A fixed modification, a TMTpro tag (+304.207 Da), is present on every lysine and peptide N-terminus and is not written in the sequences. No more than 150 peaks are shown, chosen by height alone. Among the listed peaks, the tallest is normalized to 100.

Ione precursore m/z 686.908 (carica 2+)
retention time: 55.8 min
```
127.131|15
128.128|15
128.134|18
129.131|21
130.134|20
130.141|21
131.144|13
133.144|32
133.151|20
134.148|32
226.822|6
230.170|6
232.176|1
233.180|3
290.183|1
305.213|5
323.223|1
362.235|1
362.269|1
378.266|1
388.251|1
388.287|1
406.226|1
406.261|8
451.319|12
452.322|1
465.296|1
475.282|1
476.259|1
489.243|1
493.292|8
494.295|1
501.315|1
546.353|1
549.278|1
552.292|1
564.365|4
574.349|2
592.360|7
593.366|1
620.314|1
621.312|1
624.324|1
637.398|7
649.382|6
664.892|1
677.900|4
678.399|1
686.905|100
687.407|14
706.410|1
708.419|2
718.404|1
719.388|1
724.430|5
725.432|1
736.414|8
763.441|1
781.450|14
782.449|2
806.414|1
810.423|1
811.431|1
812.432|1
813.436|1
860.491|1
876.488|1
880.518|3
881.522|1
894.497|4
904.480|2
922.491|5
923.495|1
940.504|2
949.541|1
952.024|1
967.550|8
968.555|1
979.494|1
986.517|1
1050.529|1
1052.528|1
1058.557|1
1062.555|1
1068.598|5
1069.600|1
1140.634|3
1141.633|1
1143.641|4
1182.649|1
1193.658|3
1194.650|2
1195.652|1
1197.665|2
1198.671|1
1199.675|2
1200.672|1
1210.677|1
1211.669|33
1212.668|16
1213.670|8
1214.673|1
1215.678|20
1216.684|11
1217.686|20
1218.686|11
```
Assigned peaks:
127.131 → reporter
128.128 → reporter
128.134 → reporter
129.131 → reporter
130.134 → reporter
130.141 → reporter
131.144 → reporter
133.144 → reporter
133.151 → reporter
134.148 → reporter
305.213 → whole tag
378.266 → a1
406.261 → b1
451.319 → y1
452.322 → y1 13C
465.296 → a2
475.282 → b2-H2O
493.292 → b2
494.295 → b2 13C
564.365 → a3
574.349 → b3-H2O
592.360 → b3
593.366 → b3 13C
637.398 → y2
649.382 → b4
677.900 → prec-H2O++
678.399 → prec-H2O++ 13C
686.905 → prec++
687.407 → prec++ 13C
708.419 → a5
718.404 → b5-H2O
724.430 → y3
725.432 → y3 13C
736.414 → b5
763.441 → y4-H2O
781.450 → y4
782.449 → y4 13C
880.518 → y5
881.522 → y5 13C
894.497 → a6
904.480 → b6-H2O
922.491 → b6
923.495 → b6 13C
949.541 → y6-H2O
967.550 → y6
968.555 → y6 13C
Match: TSVGSWK
Est. probability: 0.99
Modifications: only the fixed ones; Chemical formula: C50[13C]14H103N11[15N]4O17; Calculated monoisotopic mass: 1371.8007 Da; Bonds covered: 6 of 6; Order not shown by the fragments: none

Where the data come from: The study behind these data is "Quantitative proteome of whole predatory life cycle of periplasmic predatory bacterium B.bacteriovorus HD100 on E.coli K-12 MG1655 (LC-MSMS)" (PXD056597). The sample analysed here came from Bdellovibrio bacteriovorus HD100. Sample details: strain: HD100 and K-12 MG1655; material: cell pellet; genotype: wild type; medium: Ca/HEPES buffer. The peptides result from digestion with trypsin. Data were collected on Orbitrap Fusion Lumos.